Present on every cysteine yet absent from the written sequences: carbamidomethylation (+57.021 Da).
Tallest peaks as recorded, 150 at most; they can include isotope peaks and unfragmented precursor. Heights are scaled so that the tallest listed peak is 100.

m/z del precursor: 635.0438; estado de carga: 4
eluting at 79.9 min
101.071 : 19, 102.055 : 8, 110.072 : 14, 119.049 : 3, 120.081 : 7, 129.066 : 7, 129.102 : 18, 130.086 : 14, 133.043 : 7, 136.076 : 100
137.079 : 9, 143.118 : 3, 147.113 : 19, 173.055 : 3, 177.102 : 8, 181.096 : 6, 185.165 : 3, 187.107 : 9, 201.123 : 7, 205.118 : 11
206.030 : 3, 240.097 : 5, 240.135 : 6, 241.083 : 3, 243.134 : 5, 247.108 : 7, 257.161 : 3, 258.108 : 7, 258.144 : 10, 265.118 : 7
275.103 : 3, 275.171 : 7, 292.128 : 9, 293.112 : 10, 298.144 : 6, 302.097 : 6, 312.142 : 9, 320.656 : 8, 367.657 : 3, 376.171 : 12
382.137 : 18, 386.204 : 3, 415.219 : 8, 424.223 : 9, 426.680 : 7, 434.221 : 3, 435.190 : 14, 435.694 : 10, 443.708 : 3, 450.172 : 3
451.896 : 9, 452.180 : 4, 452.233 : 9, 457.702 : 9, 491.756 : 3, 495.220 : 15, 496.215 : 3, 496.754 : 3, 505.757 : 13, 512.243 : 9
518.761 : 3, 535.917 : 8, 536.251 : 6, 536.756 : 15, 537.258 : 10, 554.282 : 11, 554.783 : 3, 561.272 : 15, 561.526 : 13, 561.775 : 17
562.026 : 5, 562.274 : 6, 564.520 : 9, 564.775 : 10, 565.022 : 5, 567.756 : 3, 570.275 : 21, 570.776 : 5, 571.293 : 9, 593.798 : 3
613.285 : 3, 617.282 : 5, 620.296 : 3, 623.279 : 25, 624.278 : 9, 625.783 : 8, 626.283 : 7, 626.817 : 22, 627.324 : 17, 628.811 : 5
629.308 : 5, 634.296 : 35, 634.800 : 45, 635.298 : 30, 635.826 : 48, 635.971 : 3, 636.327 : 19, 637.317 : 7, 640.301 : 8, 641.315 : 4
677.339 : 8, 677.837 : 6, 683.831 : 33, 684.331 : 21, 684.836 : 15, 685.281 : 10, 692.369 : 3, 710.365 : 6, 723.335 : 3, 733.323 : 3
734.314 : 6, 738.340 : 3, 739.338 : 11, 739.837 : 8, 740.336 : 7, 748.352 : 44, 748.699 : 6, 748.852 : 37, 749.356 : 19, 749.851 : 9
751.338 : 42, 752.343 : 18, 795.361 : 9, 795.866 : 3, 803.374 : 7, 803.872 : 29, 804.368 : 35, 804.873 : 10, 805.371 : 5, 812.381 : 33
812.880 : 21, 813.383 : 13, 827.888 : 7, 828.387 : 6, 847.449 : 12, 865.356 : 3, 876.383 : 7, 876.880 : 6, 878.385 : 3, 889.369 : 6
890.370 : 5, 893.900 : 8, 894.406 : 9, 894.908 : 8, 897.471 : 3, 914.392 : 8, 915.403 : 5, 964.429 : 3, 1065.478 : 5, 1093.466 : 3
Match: DEHLQQYQEVCAQRDAYQQK - 99%
Modifications: only the fixed ones | Calculated mass: 2536.1401 Da | Mass error: +2.4 ppm | Intensity explained: 49% | Cleavages seen: 11 of 19 | Protein's organism: Homo sapiens | Stretches of unproven order: D1-H3, V10-C11, Q13-Q18
Labelled peaks:
147.11	y1
275.17	y2
518.76	y8^2
554.28	y9^2
683.83	y11^2
748.35	y12^2
812.38	y13^2
382.14	b3
495.22	b4
623.28	b5
312.14	b5^2
751.34	b6
376.17	b6^2
914.39	b7
457.70	b7^2
129.10	y1-H2O
130.09	y1-NH3
257.16	y2-H2O
258.14	y2-NH3
386.20	y3-NH3
625.78	y10-NH3^2
803.37	y13-H2O^2
803.87	y13-NH3^2
733.32	b6-H2O
734.31	b6-NH3
367.66	b6-NH3^2
240.10	int. QE-H2O
258.11	int. QE
292.13	int. QY
101.07	immonium Q
102.06	immonium E
110.07	immonium H
133.04	immonium C(cam)
136.08	immonium Y
137.08	immonium Y+i
554.78	y9^2+i
624.28	b5+i
626.28	y10-NH3^2+i
684.33	y11^2+i
684.84	y11^2+2i
748.85	y12^2+i
749.36	y12^2+2i
749.85	y12^2+3i
752.34	b6+i
804.37	y13-NH3^2+i
804.87	y13-NH3^2+2i
805.37	y13-NH3^2+3i
812.88	y13^2+i
813.38	y13^2+2i
915.40	b7+i

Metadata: Source organism: Homo sapiens. Recorded for this sample: material: colorectal tissue, microdissected cells (FFPE); clinical group: adenoma. Protease: trypsin. Fragmentation used: HCD.